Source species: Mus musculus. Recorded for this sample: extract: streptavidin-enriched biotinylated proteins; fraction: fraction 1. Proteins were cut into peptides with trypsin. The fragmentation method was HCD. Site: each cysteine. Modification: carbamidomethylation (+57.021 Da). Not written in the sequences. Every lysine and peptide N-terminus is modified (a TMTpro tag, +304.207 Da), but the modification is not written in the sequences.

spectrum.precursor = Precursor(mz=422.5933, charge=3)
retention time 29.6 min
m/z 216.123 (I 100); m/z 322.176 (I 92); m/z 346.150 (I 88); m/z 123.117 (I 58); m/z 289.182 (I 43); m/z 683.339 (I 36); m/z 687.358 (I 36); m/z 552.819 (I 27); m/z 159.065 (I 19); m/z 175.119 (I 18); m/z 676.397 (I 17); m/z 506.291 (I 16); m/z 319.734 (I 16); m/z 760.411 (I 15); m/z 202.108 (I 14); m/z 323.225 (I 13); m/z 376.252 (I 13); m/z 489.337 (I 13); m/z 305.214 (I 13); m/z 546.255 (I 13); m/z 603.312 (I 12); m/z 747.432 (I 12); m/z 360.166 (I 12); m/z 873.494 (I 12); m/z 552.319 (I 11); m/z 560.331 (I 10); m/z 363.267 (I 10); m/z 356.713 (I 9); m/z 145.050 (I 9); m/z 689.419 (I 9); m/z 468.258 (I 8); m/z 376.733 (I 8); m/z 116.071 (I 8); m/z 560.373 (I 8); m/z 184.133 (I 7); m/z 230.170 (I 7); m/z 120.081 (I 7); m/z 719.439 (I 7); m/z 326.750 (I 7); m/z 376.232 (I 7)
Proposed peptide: ALAEFRVR, 98%
Calculated monoisotopic mass: 1264.7576 Da
Backbone bonds with an ion: 5 of 7
Observed mass: 1264.758 Da
Stretches of unproven order: F5-V7
Identified fragments: y1 175.119, y4 2+ 289.182, b1 376.252, b2 489.337, b3 560.373, b4 689.419, y4-NH3 560.331, y6-NH3 760.411, y7-NH3 873.494, Imm-F 120.081, cleaved tag 305.214